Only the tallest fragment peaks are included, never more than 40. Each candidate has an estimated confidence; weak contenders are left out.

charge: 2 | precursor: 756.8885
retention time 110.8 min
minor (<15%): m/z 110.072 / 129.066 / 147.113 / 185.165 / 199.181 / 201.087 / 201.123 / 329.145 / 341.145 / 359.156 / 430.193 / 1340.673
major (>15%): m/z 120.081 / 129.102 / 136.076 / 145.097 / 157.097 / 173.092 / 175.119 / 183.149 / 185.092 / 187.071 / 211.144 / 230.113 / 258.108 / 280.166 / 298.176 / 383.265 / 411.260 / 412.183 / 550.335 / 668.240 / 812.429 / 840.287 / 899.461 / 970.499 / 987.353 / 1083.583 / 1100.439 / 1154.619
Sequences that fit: {"TAGEALASFDYIVR": "secure, 99%"}
Formula: C68H105N17O22 | Monoisotopic mass: 1511.7620 Da | Error: +0.3 ppm | Bonds covered: 9 of 13 | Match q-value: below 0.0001 | From protein: Prostaglandin E synthase 2 (ptgesl, A0A8P4KF70) | Taxon: Dicentrarchus labrax | Residues the ladder does not order: T1-A2, F9-D10, Y11-V13
Identified fragments: 175.119 y1 | 550.335 y4 | 812.429 y6 | 899.461 y7 | 970.499 y8 | 1083.583 y9 | 1154.619 y10 | 1340.673 y12 | 173.092 b2 | 230.113 b3 | 359.156 b4 | 430.193 b5 | 341.145 b4-H2O | 412.183 b5-H2O | 145.097 a2 | 129.066 int. AG | 187.071 int. GE | 201.087 int. EA | 258.108 int. AGE | 329.145 int. AGEA | 120.081 imm. F | 136.076 imm. Y
Another precursor seems to contribute: SPLIIFGDC(cam)DMDK, charge 2, m/z 755.85; its peaks: 147.113 y1 | 185.092 b2 | 298.176 b3 | 411.260 b4 | 668.240 y5 | 840.287 y7 | 987.353 y8 | 1100.439 y9

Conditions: The sample derives from Dicentrarchus labrax. Sample conditions: material: liver; time: 85 days of feeding. Proteins were proteolysed with trypsin. MS used: Q Exactive.